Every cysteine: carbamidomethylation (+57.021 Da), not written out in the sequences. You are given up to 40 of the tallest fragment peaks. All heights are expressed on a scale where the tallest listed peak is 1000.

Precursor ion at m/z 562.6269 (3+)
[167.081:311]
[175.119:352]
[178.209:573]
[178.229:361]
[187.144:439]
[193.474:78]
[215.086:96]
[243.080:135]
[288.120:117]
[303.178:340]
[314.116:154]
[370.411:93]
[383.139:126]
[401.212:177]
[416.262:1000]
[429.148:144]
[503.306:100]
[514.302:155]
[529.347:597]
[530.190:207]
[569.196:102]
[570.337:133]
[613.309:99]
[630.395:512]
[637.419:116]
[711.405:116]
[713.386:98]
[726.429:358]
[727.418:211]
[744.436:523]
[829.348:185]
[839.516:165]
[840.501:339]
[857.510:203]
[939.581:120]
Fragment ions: 416.262 -> y3, 529.347 -> y4, 744.436 -> y6, 630.395 -> y5, 726.429 -> y6-H2O, 175.119 -> y1, 303.178 -> y2, 840.501 -> y7-NH3, 727.418 -> y6-NH3, 530.190 -> b5, 857.510 -> y7, 829.348 -> b7, 401.212 -> int TGK[GG], 839.516 -> y7-H2O, 514.302 -> int TGK[GG]L, 314.116 -> b3, 429.148 -> b4, 243.080 -> b2, 570.337 -> y9-NH3²⁺, 288.120 -> int ADT, 569.196 -> b6-H2O, 713.386 -> y12-H2O²⁺, 215.086 -> a2
Proposed peptide: [Gln->pyro-Glu]-QMADTGK[GG]LNTLLQR (prob. 99%)
Modifications: cyclisation to pyroglutamate on the N-terminus and a diglycine remnant of ubiquitin on K7; Precursor error: +1.3 ppm; Share of listed intensity explained: 71%; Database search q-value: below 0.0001; Protein: Heterogeneous nuclear ribonucleoprotein U (HNRNPU, Q00839); Location: 545-558; Protein's organism: Homo sapiens; Measured neutral mass: 1684.859 Da; Stretches of unproven order: Q1-M2, G6-K7

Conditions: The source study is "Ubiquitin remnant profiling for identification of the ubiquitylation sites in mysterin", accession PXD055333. Biological source: Homo sapiens. Enzyme: trypsin. Note that the data were acquired on Orbitrap Fusion Lumos with HCD fragmentation.